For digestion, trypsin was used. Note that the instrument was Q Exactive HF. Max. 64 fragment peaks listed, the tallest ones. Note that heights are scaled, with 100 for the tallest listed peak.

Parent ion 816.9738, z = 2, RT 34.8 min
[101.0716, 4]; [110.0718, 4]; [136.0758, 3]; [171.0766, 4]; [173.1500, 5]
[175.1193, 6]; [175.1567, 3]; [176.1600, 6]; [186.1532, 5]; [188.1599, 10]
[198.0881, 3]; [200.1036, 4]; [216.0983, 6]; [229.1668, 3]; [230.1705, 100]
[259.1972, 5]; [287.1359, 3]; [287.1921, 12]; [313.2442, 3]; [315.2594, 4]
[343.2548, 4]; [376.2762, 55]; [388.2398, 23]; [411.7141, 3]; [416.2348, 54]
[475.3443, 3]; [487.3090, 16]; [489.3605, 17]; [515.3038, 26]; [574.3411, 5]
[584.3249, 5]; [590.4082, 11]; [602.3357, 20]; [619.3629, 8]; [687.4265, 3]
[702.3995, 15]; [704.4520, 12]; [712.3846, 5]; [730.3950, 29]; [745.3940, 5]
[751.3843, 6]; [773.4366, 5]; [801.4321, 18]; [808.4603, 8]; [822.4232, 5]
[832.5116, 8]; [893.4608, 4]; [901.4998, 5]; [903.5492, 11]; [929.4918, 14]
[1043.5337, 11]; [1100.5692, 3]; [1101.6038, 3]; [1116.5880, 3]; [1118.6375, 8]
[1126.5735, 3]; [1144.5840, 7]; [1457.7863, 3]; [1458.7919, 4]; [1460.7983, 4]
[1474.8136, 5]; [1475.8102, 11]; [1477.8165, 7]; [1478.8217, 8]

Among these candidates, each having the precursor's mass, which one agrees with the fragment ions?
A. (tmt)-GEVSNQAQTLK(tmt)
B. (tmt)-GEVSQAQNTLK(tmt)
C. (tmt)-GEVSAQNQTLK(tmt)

B, sequence (tmt)-GEVSQAQNTLK(tmt). In terms of matched b and y ions, the counts are 10 for A, 16 for B and 12 for C.

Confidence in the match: high, 99%
Assignments:
cleaved tag 230.17
y1 376.28
b2 416.23
b5 730.40
b3 515.30
a2 388.24
b4 602.34
b6 801.43
y2 489.36
a3 487.31
a5 702.40
b7 929.49
y4 704.45
b1 287.19
y3 590.41
b8 1043.53
y6 903.55
y5 832.51
y8 1118.64
precursor-NH3²⁺ 808.46
b9 1144.58
internal SQ 216.10
a1 259.20
b5-H2O 712.38
a6 773.44
a7 901.50
b4-H2O 584.32
a4 574.34
immonium Q 101.07
internal QA 200.10
y4-NH3 687.43
b9-H2O 1126.57
internal SQ-H2O 198.09
a9 1116.59
internal SQA 287.14
y8-NH3 1101.60